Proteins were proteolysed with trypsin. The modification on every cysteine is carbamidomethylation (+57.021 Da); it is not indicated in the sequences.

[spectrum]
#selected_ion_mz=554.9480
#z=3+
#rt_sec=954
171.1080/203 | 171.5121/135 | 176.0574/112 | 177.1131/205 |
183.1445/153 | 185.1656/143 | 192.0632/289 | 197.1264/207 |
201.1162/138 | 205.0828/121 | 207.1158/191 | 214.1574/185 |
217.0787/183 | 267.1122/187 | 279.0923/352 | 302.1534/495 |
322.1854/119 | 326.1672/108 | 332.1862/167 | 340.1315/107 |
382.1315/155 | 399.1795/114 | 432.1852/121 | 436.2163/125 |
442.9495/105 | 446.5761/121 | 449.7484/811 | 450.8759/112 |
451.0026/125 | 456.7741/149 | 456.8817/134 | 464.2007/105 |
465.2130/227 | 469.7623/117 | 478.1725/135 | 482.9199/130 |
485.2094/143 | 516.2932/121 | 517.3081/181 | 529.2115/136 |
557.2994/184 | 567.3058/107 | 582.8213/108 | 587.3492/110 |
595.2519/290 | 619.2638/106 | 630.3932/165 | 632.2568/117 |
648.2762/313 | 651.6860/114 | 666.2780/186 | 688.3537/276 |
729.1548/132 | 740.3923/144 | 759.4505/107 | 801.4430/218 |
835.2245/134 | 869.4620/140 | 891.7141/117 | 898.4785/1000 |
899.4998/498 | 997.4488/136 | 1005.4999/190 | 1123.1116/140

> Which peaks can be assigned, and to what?
ion	m/z
y3	332.1862
y6	688.3537
y7	801.4430
y8	898.4785
y8^2	449.7484
b2	171.1080
b3	302.1534
b4	465.2130
b6	666.2780
b6-18	648.2762
internal PLD	326.1672
internal YSNV	464.2007
internal PLDQL	567.3058

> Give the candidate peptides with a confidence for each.
AVMYSNVPLDQLGQK
Confidence: 99%

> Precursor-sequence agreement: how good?
We calculate m/z 554.9555, so the error is -13.5 ppm.

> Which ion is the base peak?
That peak, m/z 898.4785, is y8: the last 8 residues (PLDQLGQK), charge 1+.

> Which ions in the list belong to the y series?
y3, y6, y7 and y8.

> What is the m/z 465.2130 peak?
It is b4 at m/z 465.2130: the first 4 residues (AVMY), charge 1+.